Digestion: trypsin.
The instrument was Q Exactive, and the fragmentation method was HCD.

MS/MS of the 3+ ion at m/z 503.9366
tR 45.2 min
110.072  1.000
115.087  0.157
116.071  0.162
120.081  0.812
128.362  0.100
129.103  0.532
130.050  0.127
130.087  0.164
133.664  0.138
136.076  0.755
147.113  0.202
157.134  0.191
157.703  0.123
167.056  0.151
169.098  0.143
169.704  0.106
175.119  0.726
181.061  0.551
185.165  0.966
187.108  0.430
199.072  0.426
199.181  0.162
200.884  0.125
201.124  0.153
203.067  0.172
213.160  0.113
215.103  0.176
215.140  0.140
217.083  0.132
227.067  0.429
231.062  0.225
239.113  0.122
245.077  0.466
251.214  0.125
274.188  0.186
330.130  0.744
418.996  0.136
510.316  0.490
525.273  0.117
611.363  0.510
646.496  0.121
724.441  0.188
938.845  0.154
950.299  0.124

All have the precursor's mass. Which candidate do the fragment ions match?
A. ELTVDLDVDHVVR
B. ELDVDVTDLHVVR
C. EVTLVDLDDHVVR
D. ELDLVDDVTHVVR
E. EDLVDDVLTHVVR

(E)

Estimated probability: 99%
Labelled peaks:
  175.119 y1 +R
  274.188 y2 +V
  510.316 y4 +HV
  611.363 y5 +T
  724.441 y6 +L
  245.077 b2 +ED
  227.067 b2-H2O
  217.083 a2
  330.130 int. VDD
  110.072 immonium H